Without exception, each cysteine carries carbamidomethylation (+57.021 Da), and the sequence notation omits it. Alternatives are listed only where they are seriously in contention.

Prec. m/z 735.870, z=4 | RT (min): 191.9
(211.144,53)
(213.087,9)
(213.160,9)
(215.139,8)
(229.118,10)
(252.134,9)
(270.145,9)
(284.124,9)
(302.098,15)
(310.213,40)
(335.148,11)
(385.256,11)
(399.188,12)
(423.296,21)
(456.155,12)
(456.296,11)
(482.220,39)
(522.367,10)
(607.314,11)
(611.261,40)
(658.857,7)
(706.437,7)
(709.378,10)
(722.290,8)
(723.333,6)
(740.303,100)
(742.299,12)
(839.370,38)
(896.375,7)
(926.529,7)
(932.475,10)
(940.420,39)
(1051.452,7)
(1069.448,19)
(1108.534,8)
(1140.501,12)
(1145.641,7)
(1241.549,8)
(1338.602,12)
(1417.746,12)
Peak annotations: {"740.30": "y5", "211.14": "internal IP", "310.21": "internal PLV", "611.26": "y4", "940.42": "y7", "482.22": "y3", "839.37": "y6", "423.30": "internal IPLV", "1338.60": "y11", "1140.50": "y9", "399.19": "internal PTAE", "335.15": "y2", "522.37": "internal PLVLV", "229.12": "internal DI", "213.16": "internal LV", "252.13": "internal PTA-H2O", "270.15": "internal PTA", "722.29": "y5-H2O", "1241.55": "y10", "1051.45": "y8-H2O"}
Assignment: AIPLVLVSGNHDIGNTPTAETVEEFCR picked at isotope +1
Conf.: 75%
Other candidates: AIPLVLVSGN[Deamidated]HDIGNTPTAETVEEFCR, probability 5%; AIPLVLVSGNHDIGN[Deamidated]TPTAETVEEFCR, probability 5%
From protein: Serine/threonine-protein phosphatase CPPED1 (CPPED1, Q9BRF8)

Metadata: The sample originates from Homo sapiens. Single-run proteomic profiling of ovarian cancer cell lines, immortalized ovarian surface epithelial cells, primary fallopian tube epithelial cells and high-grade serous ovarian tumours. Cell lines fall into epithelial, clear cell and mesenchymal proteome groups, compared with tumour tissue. Recorded for this sample: material: cell line; strain: OVCAR5. Digestion was done with trypsin. Ion dissociation was performed by HCD.